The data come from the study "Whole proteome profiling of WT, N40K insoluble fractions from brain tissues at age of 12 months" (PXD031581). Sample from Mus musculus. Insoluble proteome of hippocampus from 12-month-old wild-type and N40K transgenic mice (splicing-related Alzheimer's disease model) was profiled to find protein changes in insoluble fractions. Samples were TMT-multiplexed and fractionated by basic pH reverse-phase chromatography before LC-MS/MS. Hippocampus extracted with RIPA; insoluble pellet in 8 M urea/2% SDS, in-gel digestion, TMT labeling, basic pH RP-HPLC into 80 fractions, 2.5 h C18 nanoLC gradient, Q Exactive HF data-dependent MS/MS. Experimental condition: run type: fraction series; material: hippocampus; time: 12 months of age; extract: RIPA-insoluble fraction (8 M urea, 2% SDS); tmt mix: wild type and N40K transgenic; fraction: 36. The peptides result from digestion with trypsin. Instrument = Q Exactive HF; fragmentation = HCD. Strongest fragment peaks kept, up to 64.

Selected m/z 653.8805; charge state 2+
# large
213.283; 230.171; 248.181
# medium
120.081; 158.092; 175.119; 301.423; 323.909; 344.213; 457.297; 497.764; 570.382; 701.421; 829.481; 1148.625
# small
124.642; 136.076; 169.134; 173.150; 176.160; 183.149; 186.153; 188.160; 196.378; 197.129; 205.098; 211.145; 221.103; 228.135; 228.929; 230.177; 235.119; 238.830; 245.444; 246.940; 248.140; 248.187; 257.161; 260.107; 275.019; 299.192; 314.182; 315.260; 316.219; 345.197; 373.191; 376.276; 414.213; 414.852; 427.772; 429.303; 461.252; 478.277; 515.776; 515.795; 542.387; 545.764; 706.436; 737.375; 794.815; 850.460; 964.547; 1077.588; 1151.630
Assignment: (+229.16)-NIIMQFGVR
Assignment confidence: firm, 99%
PTMs: a TMT 6/10/11-plex tag on the N-terminus | Molecular formula: C56[13C]4H100N15[15N]O14S | Calculated monoisotopic mass: 1305.7430 Da | Matched intensity: 44% | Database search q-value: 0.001
Fragment assignments: 120.081 (Imm-F), 158.092 (y1-17), 175.119 (y1), 230.171 (intact tag), 257.161 (y2-17), 314.182 (y3-17), 316.219 (a1), 344.213 (b1), 373.191 (int IMQ), 429.303 (a2), 457.297 (b2), 461.252 (y4-17), 478.277 (y4), 542.387 (a3), 570.382 (b3), 701.421 (b4), 737.375 (y6), 829.481 (b5), 850.460 (y7)